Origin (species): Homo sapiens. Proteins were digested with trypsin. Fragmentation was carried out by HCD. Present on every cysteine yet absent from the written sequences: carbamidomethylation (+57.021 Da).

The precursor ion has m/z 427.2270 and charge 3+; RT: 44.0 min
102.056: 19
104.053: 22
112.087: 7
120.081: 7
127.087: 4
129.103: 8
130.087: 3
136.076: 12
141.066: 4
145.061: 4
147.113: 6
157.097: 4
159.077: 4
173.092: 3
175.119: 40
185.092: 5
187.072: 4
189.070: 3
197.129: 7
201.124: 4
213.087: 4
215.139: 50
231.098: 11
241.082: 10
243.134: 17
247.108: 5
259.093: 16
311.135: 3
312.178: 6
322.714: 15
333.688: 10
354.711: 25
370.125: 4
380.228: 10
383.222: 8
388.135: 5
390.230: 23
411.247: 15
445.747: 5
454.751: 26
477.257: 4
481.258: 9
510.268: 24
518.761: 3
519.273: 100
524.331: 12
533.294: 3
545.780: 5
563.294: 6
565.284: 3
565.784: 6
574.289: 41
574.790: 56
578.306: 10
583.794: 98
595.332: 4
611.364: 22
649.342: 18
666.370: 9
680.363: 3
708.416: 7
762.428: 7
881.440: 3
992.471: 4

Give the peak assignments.
175.119 y1; 595.332 y4; 666.370 y5; 333.688 y5²⁺; 390.230 y6²⁺; 454.751 y7²⁺; 519.273 y8²⁺; 583.794 y9²⁺; 243.134 b2; 477.257 y3-NH3; 578.306 y4-NH3; 649.342 y5-NH3; 762.428 y6-NH3; 445.747 y7-H2O²⁺; 510.268 y8-H2O²⁺; 574.790 y9-H2O²⁺; 215.139 a2; 173.092 internal AT; 231.098 internal EQ[Deamidated]-CO; 241.082 internal EQ[Deamidated]-H2O; 259.093 internal EQ[Deamidated]; 370.125 internal EQ[Deamidated]E-H2O; 388.135 internal EQ[Deamidated]E; 102.056 Imm-E; 112.087 Imm-R-NH3; 136.076 Imm-Y

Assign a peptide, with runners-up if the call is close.
LEQ[Deamidated]EIATYRR
Confidence in the match: confident

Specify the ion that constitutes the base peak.
The peak at m/z 519.273 comes from y8²⁺, that is, the last 8 residues (QEIATYRR), charge 2+.

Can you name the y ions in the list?
y1, y4, y5, y6, y7, y8 and y9.